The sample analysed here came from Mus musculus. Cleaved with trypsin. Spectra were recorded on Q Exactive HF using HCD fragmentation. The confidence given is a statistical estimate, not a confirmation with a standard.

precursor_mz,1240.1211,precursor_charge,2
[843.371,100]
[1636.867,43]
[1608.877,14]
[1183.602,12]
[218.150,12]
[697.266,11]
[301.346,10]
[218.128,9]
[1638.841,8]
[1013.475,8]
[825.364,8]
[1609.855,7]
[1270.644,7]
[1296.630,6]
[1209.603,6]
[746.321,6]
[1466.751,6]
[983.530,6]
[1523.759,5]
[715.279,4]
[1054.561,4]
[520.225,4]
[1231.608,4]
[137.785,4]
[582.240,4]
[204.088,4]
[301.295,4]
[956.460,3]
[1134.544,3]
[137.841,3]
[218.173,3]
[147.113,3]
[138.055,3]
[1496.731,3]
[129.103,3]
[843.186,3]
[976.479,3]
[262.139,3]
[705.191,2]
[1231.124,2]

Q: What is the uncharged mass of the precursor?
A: The m/z less the proton mass (1.00728), all multiplied by 2, is 2478.228 Da.

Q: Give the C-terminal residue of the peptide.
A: Lysine (K)

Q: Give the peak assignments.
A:
  147.11 y(1) +K
  262.14 y(2) +D
  520.23 y(4) +EE
  746.32 y(6) +PE
  843.37 y(7) +P
  956.46 y(8) +L
  1013.48 y(9) +G
  1209.60 y(11) +PV
  1296.63 y(12) +S
  1496.73 y(14) +AE
  976.48 y(17)^2 +RWL
  983.53 b(8)
  1054.56 b(9) +A
  1183.60 b(10) +E
  1270.64 b(11) +S
  1466.75 b(13) +PV
  1523.76 b(14) +G
  1636.87 b(15) +L
  129.10 y(1)-18
  825.36 y(7)-18
  1608.88 a(15)
  1231.12 precursor-18^2
  1231.61 precursor-17^2
  582.24 int(PPEEE)
  697.27 int(PPEEED)

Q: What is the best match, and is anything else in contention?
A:
- GLEVERWLAESPVGLPPEEEDK | 99%

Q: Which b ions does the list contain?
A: b8, b9, b10, b11, b13, b14 and b15.